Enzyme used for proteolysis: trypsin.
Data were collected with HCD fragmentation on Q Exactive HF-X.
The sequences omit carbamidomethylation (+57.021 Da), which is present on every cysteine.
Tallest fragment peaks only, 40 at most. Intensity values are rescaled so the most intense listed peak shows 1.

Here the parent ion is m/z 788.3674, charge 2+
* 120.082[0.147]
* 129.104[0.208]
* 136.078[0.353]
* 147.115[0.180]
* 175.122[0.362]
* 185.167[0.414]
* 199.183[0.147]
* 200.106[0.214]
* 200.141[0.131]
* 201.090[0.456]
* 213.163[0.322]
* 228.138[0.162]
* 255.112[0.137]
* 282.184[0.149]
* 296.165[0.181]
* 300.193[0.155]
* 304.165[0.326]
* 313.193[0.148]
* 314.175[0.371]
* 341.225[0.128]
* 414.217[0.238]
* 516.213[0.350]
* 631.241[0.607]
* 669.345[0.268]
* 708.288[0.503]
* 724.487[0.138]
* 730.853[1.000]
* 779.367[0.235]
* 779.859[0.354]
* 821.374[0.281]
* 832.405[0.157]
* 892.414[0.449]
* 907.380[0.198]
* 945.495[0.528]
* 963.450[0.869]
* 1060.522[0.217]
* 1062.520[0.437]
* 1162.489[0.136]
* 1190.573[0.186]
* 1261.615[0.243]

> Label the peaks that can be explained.
imm F = 120.082; imm Y = 136.078; y1 = 175.122; b2-NH3 = 255.112; b4 = 516.213; b5 = 631.241; y5 = 669.345; y11^2 = 730.853; p-H2O^2 = 779.367; p-NH3^2 = 779.859; y6 = 832.405; b7 = 907.380; y7 = 945.495; y8 = 1060.522

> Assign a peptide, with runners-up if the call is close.
DREDDIYPYFSR (confidence 99%)